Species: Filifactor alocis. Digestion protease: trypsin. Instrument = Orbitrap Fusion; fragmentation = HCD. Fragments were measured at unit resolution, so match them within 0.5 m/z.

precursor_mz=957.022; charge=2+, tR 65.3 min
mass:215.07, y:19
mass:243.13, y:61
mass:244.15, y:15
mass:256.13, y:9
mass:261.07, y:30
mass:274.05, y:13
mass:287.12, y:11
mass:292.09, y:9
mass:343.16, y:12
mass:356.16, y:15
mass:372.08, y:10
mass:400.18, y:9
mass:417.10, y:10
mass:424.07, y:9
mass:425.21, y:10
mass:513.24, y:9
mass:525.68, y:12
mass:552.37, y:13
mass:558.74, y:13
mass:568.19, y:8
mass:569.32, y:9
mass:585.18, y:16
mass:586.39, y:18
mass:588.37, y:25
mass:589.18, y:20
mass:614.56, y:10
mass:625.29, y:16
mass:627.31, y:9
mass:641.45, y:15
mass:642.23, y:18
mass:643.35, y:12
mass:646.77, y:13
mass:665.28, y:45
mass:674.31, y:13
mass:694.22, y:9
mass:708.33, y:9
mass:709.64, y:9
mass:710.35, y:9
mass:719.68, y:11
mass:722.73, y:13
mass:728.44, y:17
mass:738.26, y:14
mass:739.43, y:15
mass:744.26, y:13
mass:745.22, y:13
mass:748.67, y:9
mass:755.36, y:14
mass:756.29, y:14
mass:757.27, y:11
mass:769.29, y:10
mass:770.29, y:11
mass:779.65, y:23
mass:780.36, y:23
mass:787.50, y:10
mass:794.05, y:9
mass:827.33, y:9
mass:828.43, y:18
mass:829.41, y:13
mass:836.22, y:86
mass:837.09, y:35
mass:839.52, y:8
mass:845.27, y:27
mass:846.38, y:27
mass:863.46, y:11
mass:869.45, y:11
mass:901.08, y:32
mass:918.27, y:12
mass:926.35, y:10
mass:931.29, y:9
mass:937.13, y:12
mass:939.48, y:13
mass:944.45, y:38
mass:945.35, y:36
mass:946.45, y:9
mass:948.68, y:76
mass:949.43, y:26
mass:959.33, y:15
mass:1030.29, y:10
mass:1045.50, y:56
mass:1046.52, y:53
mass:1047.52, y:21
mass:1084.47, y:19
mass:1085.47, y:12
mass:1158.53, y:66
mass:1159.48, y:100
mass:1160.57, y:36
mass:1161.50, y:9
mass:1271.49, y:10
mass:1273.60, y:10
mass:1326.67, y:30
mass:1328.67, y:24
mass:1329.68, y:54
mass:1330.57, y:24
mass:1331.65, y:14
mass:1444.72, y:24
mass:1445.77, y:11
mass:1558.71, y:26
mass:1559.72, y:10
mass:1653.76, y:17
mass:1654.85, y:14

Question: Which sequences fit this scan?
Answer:
1) IEINDGILTVTRPTENK, probability 99%

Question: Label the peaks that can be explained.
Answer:
mz,ion
215.07,a2
243.13,b2
261.07,y2
356.16,b3
372.08,y3-18
568.19,b5-17
585.18,b5
588.37,y5
625.29,b6-17
642.23,b6
665.28,y12^2
738.26,b7-17
744.26,y6
755.36,b7
836.22,y15^2
845.27,y7
944.45,y8
1045.50,y9
1158.53,y10
1328.67,y12